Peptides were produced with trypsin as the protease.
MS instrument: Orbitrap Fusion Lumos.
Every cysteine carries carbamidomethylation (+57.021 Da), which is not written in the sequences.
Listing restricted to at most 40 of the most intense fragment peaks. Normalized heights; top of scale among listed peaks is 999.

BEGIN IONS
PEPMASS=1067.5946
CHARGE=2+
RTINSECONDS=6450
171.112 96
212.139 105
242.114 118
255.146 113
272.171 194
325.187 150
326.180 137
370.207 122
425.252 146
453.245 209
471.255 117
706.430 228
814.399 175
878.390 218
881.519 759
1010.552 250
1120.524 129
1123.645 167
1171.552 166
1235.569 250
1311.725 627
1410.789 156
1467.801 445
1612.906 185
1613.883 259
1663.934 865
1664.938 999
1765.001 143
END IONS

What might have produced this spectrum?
{"LGAQTPVGVSTLEPGQTLLPR": 0.99}

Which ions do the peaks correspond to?
1664.938 → y16 13C
1663.934 → y16
881.519 → y8
1311.725 → y12
1467.801 → y14
1010.552 → y9
453.245 → b5-H2O
272.171 → y2
1123.645 → y10
1410.789 → y13
370.207 → b4
471.255 → b5
255.146 → y2-NH3
171.112 → b2

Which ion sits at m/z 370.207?
m/z 370.207: b4, the first 4 residues (LGAQ), charge 1+.

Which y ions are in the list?
y2, y8, y9, y10, y12, y13, y14 and y16.

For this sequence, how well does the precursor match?
Referenced to the computed m/z of 1067.5970, the error is -2.2 ppm.